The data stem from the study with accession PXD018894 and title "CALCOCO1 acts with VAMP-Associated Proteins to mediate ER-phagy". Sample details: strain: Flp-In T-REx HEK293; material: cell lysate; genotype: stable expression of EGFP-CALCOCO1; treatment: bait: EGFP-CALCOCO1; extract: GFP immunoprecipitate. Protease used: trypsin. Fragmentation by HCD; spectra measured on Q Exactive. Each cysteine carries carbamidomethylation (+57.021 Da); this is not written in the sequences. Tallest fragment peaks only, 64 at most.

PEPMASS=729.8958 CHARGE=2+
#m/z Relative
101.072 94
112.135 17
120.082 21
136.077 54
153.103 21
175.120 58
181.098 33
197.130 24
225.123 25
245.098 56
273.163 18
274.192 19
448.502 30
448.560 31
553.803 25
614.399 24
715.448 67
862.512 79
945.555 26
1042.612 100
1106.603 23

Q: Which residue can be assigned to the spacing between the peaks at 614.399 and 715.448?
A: A gap of 101.049 fits threonine (T), residue mass 101.048.

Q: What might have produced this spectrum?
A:
1. [Gln->pyro-Glu]-QLQPM[Oxidation]FTLQVVR 99%

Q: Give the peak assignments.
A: 101.072 imm Q | 120.082 imm F | 175.120 y1 | 197.130 a2 | 225.123 b2 | 245.098 PM[Oxidation] internal | 274.192 y2 | 553.803 y9^2+ | 614.399 y5 | 715.448 y6 | 862.512 y7 | 945.555 y8-CH4SO | 1106.603 y9

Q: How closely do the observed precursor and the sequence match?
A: The calculated m/z is 729.8923, so the error is +4.8 ppm.